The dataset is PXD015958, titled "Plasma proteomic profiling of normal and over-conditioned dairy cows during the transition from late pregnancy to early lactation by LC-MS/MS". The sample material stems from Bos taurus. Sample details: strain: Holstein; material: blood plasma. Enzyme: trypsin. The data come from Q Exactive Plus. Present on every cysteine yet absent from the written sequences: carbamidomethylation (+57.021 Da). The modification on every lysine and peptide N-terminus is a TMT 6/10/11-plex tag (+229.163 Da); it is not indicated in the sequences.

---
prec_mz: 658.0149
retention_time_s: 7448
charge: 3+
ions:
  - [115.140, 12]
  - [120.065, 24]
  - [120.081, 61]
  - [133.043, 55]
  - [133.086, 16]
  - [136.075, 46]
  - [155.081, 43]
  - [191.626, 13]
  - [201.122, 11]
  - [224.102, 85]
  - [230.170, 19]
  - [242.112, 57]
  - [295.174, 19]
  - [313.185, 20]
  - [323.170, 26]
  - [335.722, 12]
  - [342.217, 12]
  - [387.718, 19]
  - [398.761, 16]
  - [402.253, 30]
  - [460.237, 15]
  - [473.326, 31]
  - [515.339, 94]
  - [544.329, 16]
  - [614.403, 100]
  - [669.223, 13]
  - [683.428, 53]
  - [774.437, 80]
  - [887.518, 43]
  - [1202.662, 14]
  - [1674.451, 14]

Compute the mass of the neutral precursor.
1971.023 Da; that is (m/z − 1.00728) times 3.

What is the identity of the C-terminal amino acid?
Threonine [T].

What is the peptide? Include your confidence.
ATLVCLISDFYPGSVT (prob. 0.99)

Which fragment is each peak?
120.07 y1
120.08 immonium F
133.04 immonium C(cam)
136.08 immonium Y
155.08 internal PG
201.12 y2-H2O
224.10 internal PGS-H2O
230.17 intact tag
242.11 internal PGS
402.25 b2
460.24 y5
515.34 b3
614.40 b4
774.44 b5
887.52 b6
1202.66 b9